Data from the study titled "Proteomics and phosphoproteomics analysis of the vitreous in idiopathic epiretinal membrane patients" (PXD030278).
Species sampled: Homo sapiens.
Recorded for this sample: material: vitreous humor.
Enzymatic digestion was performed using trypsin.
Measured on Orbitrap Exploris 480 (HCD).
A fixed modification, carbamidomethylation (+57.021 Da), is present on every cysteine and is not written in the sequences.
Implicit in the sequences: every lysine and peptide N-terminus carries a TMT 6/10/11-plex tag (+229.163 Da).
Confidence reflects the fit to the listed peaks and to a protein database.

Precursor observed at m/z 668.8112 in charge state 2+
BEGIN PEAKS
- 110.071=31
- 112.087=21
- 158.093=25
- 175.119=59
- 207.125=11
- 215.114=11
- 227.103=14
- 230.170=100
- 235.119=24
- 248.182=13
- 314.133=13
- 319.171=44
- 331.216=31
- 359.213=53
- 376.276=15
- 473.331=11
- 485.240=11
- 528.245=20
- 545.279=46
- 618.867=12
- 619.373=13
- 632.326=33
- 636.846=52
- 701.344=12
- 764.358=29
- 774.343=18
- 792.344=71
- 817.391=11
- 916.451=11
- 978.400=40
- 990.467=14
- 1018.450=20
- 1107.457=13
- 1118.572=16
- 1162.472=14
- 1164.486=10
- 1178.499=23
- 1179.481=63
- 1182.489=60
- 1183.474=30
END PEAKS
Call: EWSCPESGR
Reliability: confident, 99%
Formula: C53[13C]4H86N15[15N]O19S | Calculated mass: 1335.6080 Da | Intensity explained: 53% | Bonds covered: 5 of 8 | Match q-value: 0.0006 | Source protein: Low-density lipoprotein receptor-related protein 2 (LRP2, P98164)
Annotated peaks:
BEGIN PEAKS
- 110.071=31 n/a
- 112.087=21 immonium R-NH3
- 158.093=25 y1-NH3
- 175.119=59 y1
- 207.125=11 n/a
- 215.114=11 y2-NH3
- 227.103=14 n/a
- 230.170=100 intact tag
- 235.119=24 n/a
- 248.182=13 n/a
- 314.133=13 int(PES)
- 319.171=44 y3
- 331.216=31 a1
- 359.213=53 b1
- 376.276=15 n/a
- 473.331=11 n/a
- 485.240=11 n/a
- 528.245=20 y5-NH3
- 545.279=46 n/a
- 618.867=12 n/a
- 619.373=13 n/a
- 632.326=33 b3
- 636.846=52 n/a
- 701.344=12 n/a
- 764.358=29 a4
- 774.343=18 b4-H2O
- 792.344=71 b4
- 817.391=11 n/a
- 916.451=11 n/a
- 978.400=40 y8
- 990.467=14 n/a
- 1018.450=20 b6
- 1107.457=13 n/a
- 1118.572=16 n/a
- 1162.472=14 n/a
- 1164.486=10 n/a
- 1178.499=23 n/a
- 1179.481=63 n/a
- 1182.489=60 n/a
- 1183.474=30 n/a
END PEAKS